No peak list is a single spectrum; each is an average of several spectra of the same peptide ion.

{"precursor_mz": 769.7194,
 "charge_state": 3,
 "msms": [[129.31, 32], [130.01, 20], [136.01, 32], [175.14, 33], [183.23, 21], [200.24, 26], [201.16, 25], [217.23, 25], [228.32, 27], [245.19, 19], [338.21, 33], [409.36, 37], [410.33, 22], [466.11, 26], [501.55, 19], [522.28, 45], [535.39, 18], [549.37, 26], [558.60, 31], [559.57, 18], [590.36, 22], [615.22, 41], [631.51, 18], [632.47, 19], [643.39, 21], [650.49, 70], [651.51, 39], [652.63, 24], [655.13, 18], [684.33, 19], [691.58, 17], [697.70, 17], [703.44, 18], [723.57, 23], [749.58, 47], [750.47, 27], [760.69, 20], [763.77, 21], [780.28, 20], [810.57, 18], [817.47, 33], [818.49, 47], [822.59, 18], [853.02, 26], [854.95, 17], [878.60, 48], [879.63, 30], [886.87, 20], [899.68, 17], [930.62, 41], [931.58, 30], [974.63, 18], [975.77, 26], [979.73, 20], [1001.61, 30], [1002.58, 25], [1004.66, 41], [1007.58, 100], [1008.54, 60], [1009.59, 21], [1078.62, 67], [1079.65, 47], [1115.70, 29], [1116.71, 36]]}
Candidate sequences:
- SFSHMLN[Deamidated]LANLAEEVQIAYR | 85%
- SFSHMLNLAN[Deamidated]LAEEVQIAYR | 15%
Too few site-determining ions to place the modification firmly.
Modified residues: deamidation on N7
Explained peaks (best match): 1007.58: y8 | 650.49: y5 | 1078.62: y9 | 1008.54: y8 iso1 | 878.60: y7 | 749.58: y6 | 1079.65: y9 iso1 | 818.49: b7 | 522.28: y4 | 615.22: b11(2+) | 651.51: y5 iso1 | 409.36: y3 | 1116.71: b10 | 338.21: y2 | 175.14: y1 | 136.01: imm(Y) | 879.63: y7 iso1 | 750.47: y6 iso1 | 217.23: b2-H2O | 590.36: b5 | 780.28: b14(2+) | 632.47: y5-H2O | 703.44: b6 | 974.63: a9

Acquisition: The origin of the sample is Zea mays. The spectra were recorded with HCD fragmentation. Expect fragment mass errors of up to 0.5 m/z.